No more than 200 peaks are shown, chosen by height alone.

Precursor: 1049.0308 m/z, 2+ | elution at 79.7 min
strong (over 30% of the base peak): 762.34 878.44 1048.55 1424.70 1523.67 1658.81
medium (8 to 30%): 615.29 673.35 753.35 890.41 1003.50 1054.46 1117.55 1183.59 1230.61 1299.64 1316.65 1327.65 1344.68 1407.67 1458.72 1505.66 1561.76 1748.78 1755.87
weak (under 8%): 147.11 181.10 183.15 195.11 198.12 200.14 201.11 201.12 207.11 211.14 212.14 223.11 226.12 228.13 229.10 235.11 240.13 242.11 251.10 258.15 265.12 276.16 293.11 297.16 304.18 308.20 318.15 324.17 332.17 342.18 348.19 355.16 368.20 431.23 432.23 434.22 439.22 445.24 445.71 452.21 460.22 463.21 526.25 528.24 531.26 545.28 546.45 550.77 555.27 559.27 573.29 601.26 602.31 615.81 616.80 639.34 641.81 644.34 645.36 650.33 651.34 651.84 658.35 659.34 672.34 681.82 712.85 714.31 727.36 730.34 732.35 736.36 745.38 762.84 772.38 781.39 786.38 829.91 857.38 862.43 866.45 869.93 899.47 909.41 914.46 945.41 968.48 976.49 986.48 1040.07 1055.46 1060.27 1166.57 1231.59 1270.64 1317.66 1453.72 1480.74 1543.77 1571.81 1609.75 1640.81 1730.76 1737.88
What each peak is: y1 = 147.11, int. PL-CO = 183.15, int. PP = 195.11, int. IN-CO = 200.14, a2 = 201.11, int. LS = 201.12, int. PL = 211.14, int. SY-CO = 223.11, int. IN = 228.13, b2 = 229.10, int. PGS = 242.11, int. SY = 251.10, y2-H2O = 258.15, int. YE-CO = 265.12, y2 = 276.16, int. YE = 293.11, int. PLP = 308.20, b3-H2O = 324.17, int. PPH = 332.17, b3 = 342.18, int. PGYI = 431.23, y3 = 439.22, y4 = 526.25, y5 = 639.34, a6 = 645.36, b6 = 673.35, y13(2+) = 712.85, y6-NH3 = 736.36, y14-H2O(2+) = 772.38, y14(2+) = 781.39, b16(2+) = 829.91, y7 = 866.45, y16-NH3(2+) = 869.93, y16(2+) = 878.44, b9 = 914.46, y10-NH3 = 1166.57, y10 = 1183.59, b12 = 1231.59, y11 = 1270.64, y12 = 1327.65, b13 = 1344.68, y13-NH3 = 1407.67, y13 = 1424.70, b14 = 1458.72, y14-H2O = 1543.77, y14 = 1561.76, b15 = 1571.81, b16-H2O = 1640.81, b16 = 1658.81, y16-H2O = 1737.88, y16 = 1755.87
Candidates, best first:
1) MPLPPHPGSPGYINLSYEK (confident)
Mods: none; Elemental formula: C97H145N23O27S; Calculated monoisotopic mass: 2096.0401 Da; Mass error: +3.3 ppm; Explained intensity: 50%; Bond coverage: 14 of 18; Organism: Mus musculus; Observed mass: 2096.047 Da

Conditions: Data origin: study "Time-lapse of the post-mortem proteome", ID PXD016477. Organism(s): Mus musculus. Conditions of this sample: strain: CBB6F1; material: mandible (dentary); genotype: wild type; treatment: post-mortem at 21 °C; time: 24 h post-mortem. Enzyme: trypsin. Acquisition was done on Q Exactive.